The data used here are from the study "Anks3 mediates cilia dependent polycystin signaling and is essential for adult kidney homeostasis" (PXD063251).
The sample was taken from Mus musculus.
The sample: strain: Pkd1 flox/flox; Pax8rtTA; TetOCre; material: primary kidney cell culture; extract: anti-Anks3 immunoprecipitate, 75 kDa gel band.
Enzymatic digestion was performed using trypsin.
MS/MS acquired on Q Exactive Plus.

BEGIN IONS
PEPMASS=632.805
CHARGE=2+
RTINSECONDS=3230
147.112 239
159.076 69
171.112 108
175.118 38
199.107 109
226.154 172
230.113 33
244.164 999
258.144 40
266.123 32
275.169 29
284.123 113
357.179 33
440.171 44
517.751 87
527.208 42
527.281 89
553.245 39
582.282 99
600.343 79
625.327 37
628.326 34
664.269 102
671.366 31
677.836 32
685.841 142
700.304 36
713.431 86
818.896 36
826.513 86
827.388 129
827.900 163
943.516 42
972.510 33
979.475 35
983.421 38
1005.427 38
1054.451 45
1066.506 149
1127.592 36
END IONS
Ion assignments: 147.11 (y(1)); 1066.51 (y(9)); 199.11 (b(2)); 171.11 (a(2)); 582.28 (y(10)^2); 258.14 (a(3)); 979.48 (y(8)); 357.18 (b(4)); 275.17 (y(2))
Likeliest peptide: TPSAEEEFVQK (0.99)
Intensity explained: 22%
Bonds covered: 6 of 10
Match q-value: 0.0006